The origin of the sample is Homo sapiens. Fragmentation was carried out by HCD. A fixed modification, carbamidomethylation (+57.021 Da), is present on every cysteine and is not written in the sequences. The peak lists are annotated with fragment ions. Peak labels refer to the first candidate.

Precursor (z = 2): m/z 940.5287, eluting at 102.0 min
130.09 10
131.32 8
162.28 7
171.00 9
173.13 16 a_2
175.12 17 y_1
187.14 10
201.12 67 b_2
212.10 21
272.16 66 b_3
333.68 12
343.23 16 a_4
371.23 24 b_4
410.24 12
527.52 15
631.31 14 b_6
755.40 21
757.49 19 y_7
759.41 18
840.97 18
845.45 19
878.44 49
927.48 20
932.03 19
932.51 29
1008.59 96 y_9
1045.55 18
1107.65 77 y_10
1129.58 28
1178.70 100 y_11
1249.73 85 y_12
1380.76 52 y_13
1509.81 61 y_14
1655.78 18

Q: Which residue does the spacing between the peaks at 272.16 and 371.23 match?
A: Measured gap 99.07 versus residue mass 99.07: a match to valine (V).

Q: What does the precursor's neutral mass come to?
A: Multiplying (m/z − 1.00728) by 2 gives a neutral mass of 1879.043 Da.

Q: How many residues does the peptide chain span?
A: 18 residues long.

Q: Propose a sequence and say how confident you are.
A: SLAVEMAAVNHTILALAR
Match probability: 99%

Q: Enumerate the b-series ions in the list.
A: b2, b3, b4 and b6.